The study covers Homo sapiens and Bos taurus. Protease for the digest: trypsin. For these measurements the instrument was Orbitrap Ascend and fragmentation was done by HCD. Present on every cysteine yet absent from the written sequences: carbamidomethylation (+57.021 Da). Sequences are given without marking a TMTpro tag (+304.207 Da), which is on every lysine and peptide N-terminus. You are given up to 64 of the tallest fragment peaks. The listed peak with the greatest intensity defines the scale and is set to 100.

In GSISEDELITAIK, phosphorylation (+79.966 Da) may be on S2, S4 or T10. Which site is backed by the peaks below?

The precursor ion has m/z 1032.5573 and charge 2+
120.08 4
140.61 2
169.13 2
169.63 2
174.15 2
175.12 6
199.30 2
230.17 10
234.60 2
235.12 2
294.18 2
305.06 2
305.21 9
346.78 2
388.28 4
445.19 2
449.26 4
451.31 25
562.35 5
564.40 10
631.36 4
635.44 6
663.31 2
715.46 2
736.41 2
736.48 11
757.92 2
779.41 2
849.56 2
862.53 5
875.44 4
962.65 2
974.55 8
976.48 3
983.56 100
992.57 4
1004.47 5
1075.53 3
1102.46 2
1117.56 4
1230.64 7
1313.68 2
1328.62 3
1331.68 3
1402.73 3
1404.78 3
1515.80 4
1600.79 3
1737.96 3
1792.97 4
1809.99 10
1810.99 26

The ion evidence from b(2) at 449.26 and b(3) at 562.35 matches a modified S4 and not a modification on S2. Fits S4, not T10: y(4) at 736.48, y(5) at 849.56 and b(9) at 1328.62. It sits on S4: GSIS[Phospho]EDELITAIK.

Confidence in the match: 99%
Ion assignments: y(1) (451.31); y(2) (564.40); y(3) (635.44); y(4) (736.48); y(5) (849.56); y(6) (962.65); b(2) (449.26); b(3) (562.35); b(9) (1328.62); y(10)-H3PO4 (1404.78); b(4)-H3PO4 (631.36); b(6)-H3PO4 (875.44); b(7)-H3PO4 (1004.47); b(8)-H3PO4 (1117.56); b(9)-H3PO4 (1230.64); b(10)-H3PO4 (1331.68); b(11)-H3PO4 (1402.73); b(12)-H3PO4 (1515.80); precursor-H3PO4²⁺ (983.56); intact tag (305.21)